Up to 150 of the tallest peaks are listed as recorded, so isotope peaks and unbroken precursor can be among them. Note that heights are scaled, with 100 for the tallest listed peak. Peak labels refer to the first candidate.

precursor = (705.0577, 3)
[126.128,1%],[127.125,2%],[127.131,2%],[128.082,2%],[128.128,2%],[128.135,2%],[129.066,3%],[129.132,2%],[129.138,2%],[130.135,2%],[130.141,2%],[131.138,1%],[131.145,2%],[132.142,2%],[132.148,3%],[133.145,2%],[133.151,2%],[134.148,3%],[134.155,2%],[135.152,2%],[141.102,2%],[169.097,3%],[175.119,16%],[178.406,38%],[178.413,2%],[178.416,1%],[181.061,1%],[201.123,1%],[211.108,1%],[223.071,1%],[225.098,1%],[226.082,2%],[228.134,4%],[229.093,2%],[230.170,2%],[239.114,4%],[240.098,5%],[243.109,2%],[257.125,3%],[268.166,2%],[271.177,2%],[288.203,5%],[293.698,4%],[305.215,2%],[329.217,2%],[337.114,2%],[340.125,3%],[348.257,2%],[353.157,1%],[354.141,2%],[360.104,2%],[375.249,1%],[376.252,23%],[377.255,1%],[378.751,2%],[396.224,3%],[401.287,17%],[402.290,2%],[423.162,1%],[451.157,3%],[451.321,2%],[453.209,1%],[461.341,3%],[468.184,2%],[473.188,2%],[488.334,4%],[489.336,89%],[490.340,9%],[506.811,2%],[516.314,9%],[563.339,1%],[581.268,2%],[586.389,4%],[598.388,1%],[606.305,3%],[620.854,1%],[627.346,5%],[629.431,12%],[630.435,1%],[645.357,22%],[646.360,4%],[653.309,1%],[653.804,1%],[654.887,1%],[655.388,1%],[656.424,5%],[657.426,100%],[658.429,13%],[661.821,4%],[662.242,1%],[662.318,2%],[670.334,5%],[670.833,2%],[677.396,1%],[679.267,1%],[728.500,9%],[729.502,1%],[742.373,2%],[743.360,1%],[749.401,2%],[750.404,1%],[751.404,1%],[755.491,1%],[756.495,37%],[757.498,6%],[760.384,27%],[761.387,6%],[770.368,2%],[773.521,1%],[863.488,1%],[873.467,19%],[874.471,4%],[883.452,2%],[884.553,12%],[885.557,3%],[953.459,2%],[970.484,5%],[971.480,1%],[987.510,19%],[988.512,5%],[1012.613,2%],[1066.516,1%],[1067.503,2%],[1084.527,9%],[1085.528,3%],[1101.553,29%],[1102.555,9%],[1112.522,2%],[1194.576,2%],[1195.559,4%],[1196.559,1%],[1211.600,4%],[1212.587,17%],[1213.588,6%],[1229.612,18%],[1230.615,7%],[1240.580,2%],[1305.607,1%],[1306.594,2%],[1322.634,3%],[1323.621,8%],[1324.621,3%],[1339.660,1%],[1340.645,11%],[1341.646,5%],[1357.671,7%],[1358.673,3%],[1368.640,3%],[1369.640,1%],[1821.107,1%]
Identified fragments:
126.128 tag reporter
127.125 tag reporter
127.131 tag reporter
128.128 tag reporter
128.135 tag reporter
129.132 tag reporter
129.138 tag reporter
130.135 tag reporter
130.141 tag reporter
131.138 tag reporter
131.145 tag reporter
132.142 tag reporter
132.148 tag reporter
133.145 tag reporter
133.151 tag reporter
134.148 tag reporter
134.155 tag reporter
135.152 tag reporter
141.102 int. PA-CO
169.097 int. PA
175.119 y1
228.134 int. VQ
229.093 int. NN
243.109 int. QN
257.125 int. QQ
268.166 int. PAV
271.177 y2-NH3
288.203 y2
305.215 cleaved tag
348.257 a1
360.104 int. DED
376.252 b1
377.255 b1 iso1
396.224 int. PAVQ
401.287 y3
402.290 y3 iso1
461.341 a2
473.188 int. LDED
489.336 b2
490.340 b2 iso1
516.314 y4
586.389 b3
606.305 y10-H2O 2+
627.346 y5-H2O
629.431 a4
630.435 a4 iso1
645.357 y5
646.360 y5 iso1
657.426 b4
658.429 b4 iso1
670.334 y11-H2O 2+
670.833 y11-H2O 2+ iso1
728.500 a5
729.502 a5 iso1
742.373 y6-H2O
743.360 y6-NH3
756.495 b5
757.498 b5 iso1
760.384 y6
761.387 y6 iso1
873.467 y7
874.471 y7 iso1
884.553 b6
885.557 b6 iso1
970.484 y8-NH3
971.480 y8-NH3 iso1
987.510 y8
988.512 y8 iso1
1012.613 b7
1084.527 y9-NH3
1085.528 y9-NH3 iso1
1101.553 y9
1102.555 y9 iso1
1211.600 y10-H2O
1212.587 y10-NH3
1213.588 y10-NH3 iso1
1229.612 y10
1230.615 y10 iso1
1339.660 y11-H2O
1340.645 y11-NH3
1341.646 y11-NH3 iso1
1357.671 y11
1358.673 y11 iso1
Top candidate: [TMTpro]-ALPAVQQNNLDEDLIR (prob. 0.99)
Formula: C85[13C]7H154N24[15N]2O30 | Monoisotopic mass: 2112.1500 Da | Bonds covered: 15 of 15 | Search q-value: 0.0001 | Protein match: Ubiquitin-like modifier-activating enzyme 1 (UBA1, P22314) | Protein's organism: Homo sapiens | Neutral mass: 2112.151 Da

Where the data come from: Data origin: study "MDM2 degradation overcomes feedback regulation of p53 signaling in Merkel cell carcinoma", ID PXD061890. Biological source: Homo sapiens. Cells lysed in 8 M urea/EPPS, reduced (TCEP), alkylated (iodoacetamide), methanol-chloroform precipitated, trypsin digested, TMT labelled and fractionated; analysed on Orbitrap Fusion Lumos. Proteins were cut into peptides with trypsin. The mass spectrometer used was Orbitrap Fusion Lumos, with HCD as the fragmentation method.